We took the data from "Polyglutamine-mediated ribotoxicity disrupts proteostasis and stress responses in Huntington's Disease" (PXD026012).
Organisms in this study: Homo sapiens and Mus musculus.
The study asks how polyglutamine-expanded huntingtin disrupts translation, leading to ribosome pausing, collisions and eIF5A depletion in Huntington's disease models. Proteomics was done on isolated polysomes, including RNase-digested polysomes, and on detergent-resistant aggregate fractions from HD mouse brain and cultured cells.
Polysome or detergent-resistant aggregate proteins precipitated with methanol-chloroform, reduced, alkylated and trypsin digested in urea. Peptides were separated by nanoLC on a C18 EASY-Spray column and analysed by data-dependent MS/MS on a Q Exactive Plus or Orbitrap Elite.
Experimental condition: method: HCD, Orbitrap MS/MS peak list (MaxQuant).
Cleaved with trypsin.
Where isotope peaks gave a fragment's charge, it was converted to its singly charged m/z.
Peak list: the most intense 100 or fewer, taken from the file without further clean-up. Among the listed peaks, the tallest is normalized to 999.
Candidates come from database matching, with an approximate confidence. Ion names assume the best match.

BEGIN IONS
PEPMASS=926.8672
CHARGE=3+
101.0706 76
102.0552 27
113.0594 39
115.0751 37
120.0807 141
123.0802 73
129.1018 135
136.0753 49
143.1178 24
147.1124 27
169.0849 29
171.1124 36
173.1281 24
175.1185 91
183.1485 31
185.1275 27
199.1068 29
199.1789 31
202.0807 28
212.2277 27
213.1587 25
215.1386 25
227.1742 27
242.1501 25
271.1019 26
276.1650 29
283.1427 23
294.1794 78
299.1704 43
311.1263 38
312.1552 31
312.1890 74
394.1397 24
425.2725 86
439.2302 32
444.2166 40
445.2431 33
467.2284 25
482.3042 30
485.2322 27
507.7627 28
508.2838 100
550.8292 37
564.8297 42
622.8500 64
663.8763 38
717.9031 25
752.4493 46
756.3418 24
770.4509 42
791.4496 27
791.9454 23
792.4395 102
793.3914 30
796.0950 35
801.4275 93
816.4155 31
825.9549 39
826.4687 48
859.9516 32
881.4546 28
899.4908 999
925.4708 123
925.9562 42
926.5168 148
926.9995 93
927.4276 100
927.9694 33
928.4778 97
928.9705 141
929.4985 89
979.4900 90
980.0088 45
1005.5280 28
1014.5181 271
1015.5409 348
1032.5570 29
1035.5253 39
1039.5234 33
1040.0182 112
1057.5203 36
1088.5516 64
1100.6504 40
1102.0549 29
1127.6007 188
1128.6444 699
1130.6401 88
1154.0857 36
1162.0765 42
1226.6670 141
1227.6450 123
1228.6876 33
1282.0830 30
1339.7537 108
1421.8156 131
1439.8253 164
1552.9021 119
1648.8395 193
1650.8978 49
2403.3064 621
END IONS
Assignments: y1+ 175.1185; y2+ 276.1650; y8+ 899.4908; y9+ 1014.5181; y9++ 507.7627; y10+ 1127.6007; y11+ 1226.6670; y12+ 1339.7537; b9++ 508.2838; b10+ 1128.6444; b10++ 564.8297; b12++ 663.8763; b13+ 1439.8253; b14+ 1552.9021; b13-H2O+ 1421.8156; a10+ 1100.6504; internal IPT-H2O 294.1794; internal GIQ 299.1704; internal IPT 312.1890; internal IPTL 425.2725; immonium Q 101.0706; immonium E 102.0552; immonium Y 136.0753
Possible peptides:
  LNRLYGIQGIPTLIVLDPQGEVITR [90%]
Modified residues: none
Formula: C126H212N34O36
Monoisotopic mass: 2777.5803 Da
Taxon: Mus musculus
Order taken from the database: L1-G9, P11-T12, P18-I23